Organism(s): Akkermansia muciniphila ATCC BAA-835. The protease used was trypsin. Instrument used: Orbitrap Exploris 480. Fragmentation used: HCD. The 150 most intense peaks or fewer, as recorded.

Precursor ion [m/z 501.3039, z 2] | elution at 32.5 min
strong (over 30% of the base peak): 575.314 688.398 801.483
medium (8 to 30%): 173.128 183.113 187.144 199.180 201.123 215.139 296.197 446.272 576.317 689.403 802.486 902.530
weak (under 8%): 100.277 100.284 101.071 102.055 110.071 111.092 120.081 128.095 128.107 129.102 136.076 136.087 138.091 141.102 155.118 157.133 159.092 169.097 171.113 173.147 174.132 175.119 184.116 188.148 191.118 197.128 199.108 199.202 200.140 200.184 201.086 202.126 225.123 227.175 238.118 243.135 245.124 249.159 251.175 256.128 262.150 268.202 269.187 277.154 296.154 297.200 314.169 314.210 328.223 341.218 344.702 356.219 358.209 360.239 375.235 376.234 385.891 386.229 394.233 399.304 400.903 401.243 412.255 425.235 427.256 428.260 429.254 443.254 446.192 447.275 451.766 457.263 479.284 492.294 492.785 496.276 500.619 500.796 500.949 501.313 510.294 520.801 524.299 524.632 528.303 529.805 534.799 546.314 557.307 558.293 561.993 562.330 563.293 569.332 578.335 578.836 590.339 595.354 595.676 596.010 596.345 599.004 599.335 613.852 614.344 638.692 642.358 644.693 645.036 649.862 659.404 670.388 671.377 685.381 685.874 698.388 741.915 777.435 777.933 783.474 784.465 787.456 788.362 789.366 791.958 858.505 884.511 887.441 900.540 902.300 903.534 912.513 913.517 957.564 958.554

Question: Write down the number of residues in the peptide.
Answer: Residue count: 9.

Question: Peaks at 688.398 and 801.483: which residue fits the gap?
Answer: The step is 113.085; leucine or isoleucine (L/I) has residue mass 113.084 and matches it.

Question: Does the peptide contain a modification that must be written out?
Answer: No.

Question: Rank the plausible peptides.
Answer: VTILEAISR
Match confidence: high

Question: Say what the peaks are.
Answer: y6 (688.398) | y7 (801.483) | y5 (575.314) | y4 (446.272) | y8 (902.530) | b3-18 (296.197) | b2 (201.123) | a2 (173.128) | y6 isotope (689.403) | y7 isotope (802.486) | internal TI-28 (187.144) | y5 isotope (576.317) | internal IL-28 (199.180) | b2-18 (183.113) | internal TI (215.139) | y8 isotope (903.534) | y3 (375.235) | internal IL (227.175) | y1 (175.119) | y2 (262.150) | y5-18 (557.307) | b3 (314.210) | y4 isotope (447.275) | internal LEA (314.169) | internal LE (243.135) | y2-17 (245.124) | y7^2+ (401.243) | b3-18 isotope (297.200) | internal TIL (328.223) | precursor-18^2+ (492.294) | internal TI-18 (197.128) | y6^2+ (344.702) | y6-18 (670.388) | internal ILEA (427.256) | y6-17 (671.377) | y5-17 (558.293) | internal ILE (356.219) | a2 isotope (174.132) | internal EA (201.086) | y3-17 (358.209) | internal TILE (457.263) | b2 isotope (202.126) | y7-18 (783.474) | internal LE-18 (225.123) | b2-18 isotope (184.116) | y8-17^2+ (443.254) | y4-18 (428.260) | internal TI-28 isotope (188.148) | internal IL-28 isotope (200.184) | precursor-17^2+ (492.785) | y8^2+ (451.766) | imm. E (102.055)